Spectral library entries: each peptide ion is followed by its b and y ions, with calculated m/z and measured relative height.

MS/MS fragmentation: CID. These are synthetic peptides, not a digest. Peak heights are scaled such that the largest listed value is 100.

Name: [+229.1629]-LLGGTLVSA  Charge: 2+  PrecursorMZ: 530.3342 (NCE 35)
177.087 29 y2
276.155 9 y3
389.239 2 y4
456.338 7 b2
513.360 20 b3
604.330 2 y7
671.429 4 b5
784.513 40 b6
883.581 100 b7

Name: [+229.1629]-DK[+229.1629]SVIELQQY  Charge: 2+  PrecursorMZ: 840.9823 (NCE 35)
310.140 3 y2
345.197 12 b1
438.198 2 y3
501.323 17 b5++
551.282 2 y4
565.845 37 b6++
622.387 28 b7++
680.325 2 y5
686.416 79 b8++
702.455 3 b2
750.445 100 b9++
789.487 3 b3
793.409 2 y6
888.555 14 b4
1001.640 24 b5
1130.682 24 b6
1243.766 28 b7
1336.767 10 y9
1371.825 21 b8

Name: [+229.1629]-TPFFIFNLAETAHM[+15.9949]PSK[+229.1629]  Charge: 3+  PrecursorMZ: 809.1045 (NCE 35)
331.218 10 b1
560.361 100 y3
707.396 17 y4
722.407 10 b4
835.492 17 b5
844.455 14 y5
859.959 24 b13++
915.492 3 y6
933.477 31 b14++
982.560 7 b6
1016.540 17 y7
1048.048 24 y16++
1096.603 7 b7
1209.687 7 b8
1280.724 3 b9
1409.767 7 b10
1581.851 7 b12

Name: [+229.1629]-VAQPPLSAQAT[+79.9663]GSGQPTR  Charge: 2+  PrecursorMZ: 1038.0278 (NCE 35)
329.239 11 b1
373.219 8 y3
400.276 18 b2
477.706 5 y9++
501.278 7 y4
528.334 90 b3
541.735 3 y10++
558.299 11 y5
577.253 2 y11++
620.770 2 y12++
625.387 5 b4
645.331 7 y6
677.312 2 y13++
702.353 100 y7
725.838 21 y14++
774.364 16 y15++
835.524 14 b6
838.394 5 y16++
873.912 7 y17++
883.367 4 y8
922.556 16 b7
954.404 8 y9
993.593 22 b8
1082.463 2 y10
1121.652 6 b9
1153.500 7 y11
1192.689 7 b10
1240.532 6 y12
1353.616 11 y13
1373.703 2 b11
1430.724 1 b12
1450.669 34 y14
1517.756 2 b13
1547.721 48 y15
1702.836 6 b15
1746.817 6 y17
1900.937 5 b17

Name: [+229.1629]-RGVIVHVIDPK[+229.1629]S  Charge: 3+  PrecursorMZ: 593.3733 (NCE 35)
328.226 1 b4++
377.760 4 b5++
386.271 3 b1
446.290 61 b6++
463.308 2 y2
495.824 46 b7++
512.803 5 y7++
542.361 4 b3
552.366 33 b8++
560.361 84 y3
562.337 7 y8++
609.880 100 b9++
655.445 3 b4
658.406 1 b10++
675.387 20 y4
754.514 15 b5
788.472 31 y5
887.540 9 y6
891.573 6 b6
1218.752 1 b9

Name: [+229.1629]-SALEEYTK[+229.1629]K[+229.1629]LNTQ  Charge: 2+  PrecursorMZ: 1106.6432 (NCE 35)
388.239 11 b2
501.323 11 b3
630.366 18 b4
645.911 5 y7++
727.443 3 y8++
759.409 26 b5
791.964 8 y9++
832.509 26 y5
869.521 79 b9++
913.027 13 y11++
922.472 13 b6
926.063 63 b10++
948.546 11 y12++
983.085 100 b11++
1023.520 8 b7
1033.609 61 b12++
1189.767 11 y6
1290.815 13 y7
1380.777 13 b8
1453.878 16 y8
1582.921 11 y9
1711.963 8 y10
1825.047 3 y11

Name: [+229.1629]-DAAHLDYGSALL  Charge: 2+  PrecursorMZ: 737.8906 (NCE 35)
426.724 10 b6++
487.271 3 b3
494.759 3 y9++
508.256 11 b7++
536.767 21 b8++
580.283 13 b9++
615.801 89 b10++
623.340 6 y6
624.330 13 b4
672.343 100 b11++
851.451 2 y8
852.441 11 b6
988.510 3 y9
1015.505 8 b7

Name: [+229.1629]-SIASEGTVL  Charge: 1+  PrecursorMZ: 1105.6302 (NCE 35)
317.202 2 b1
430.286 10 b2
501.323 15 b3
588.355 12 b4
676.351 1 y7
717.398 37 b5
774.419 16 b6
789.435 3 y8
875.467 65 b7
974.536 100 b8

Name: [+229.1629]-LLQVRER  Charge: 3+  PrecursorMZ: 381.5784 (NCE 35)
175.119 43 y1
230.635 9 y3++
280.169 6 y4++
304.162 23 y2
343.254 68 b1
344.198 13 y5++
400.741 22 y6++
420.287 45 b5++
456.338 64 b2
460.263 3 y3
484.808 100 b6++
559.331 3 y4
584.397 30 b3
683.465 5 b4
687.390 1 y5

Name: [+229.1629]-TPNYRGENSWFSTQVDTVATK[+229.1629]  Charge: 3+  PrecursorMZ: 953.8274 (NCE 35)
331.218 6 b1
376.276 22 y1
431.243 2 b5++
477.323 16 y2
524.275 7 b7++
542.314 4 b3
545.819 1 y8++
548.361 37 y3
581.296 4 b8++
624.812 4 b9++
647.429 14 y4
705.377 4 b4
713.393 1 y11++
717.852 9 b10++
748.477 51 y5
791.386 20 b11++
806.433 6 y12++
834.902 10 b12++
849.949 5 y13++
861.478 7 b5
863.504 59 y6
885.426 12 b13++
918.500 5 b6
962.572 11 y7
971.491 1 y15++
998.989 38 b15++
1000.002 5 y16++
1047.542 18 b7
1056.503 100 b16++
1078.053 5 y17++
1090.631 7 y8
1107.027 26 b17++
1156.561 29 b18++
1159.584 3 y18++
1161.585 4 b8
1191.678 14 y9
1216.606 2 y19++
1242.603 13 b20++
1248.617 6 b9
1265.132 50 y20++
1278.710 8 y10
1425.779 3 y11
1434.696 7 b10
1581.765 3 b11
1668.797 2 b12
1769.844 2 b13
1812.933 1 y14
1897.903 1 b14

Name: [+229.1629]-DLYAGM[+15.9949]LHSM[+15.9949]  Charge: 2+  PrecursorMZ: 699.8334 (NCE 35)
253.085 8 y2
345.197 25 b1
390.144 25 y3
458.281 17 b2
503.228 8 y4
527.738 17 y9++
573.794 92 b8++
617.310 100 b9++
621.345 17 b3
650.264 25 y5
692.382 25 b4
749.403 17 b5
778.322 8 y7
896.439 42 b6
941.386 8 y8
1009.523 75 b7
1054.470 8 y9
1146.582 17 b8

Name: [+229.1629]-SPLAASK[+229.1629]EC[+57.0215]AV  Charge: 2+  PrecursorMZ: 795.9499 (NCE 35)
317.202 40 b1
349.154 1 y3
414.255 2 b2
527.339 18 b3
532.784 1 y8++
557.355 20 b7++
598.376 27 b4
621.877 51 b8++
637.852 19 y10++
669.413 22 b5
701.892 45 b9++
737.410 74 b10++
756.445 7 b6
835.455 12 y5
922.487 34 y6
993.524 38 y7
1064.561 29 y8
1113.703 2 b7
1177.645 5 y9
1242.746 3 b8
1274.698 100 y10

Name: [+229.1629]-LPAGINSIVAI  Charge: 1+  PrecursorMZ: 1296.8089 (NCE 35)
511.344 4 b3
568.366 5 b4
681.450 12 b5
795.493 14 b6
882.525 28 b7
954.562 30 y10
995.609 64 b8
1094.677 100 b9
1165.714 78 b10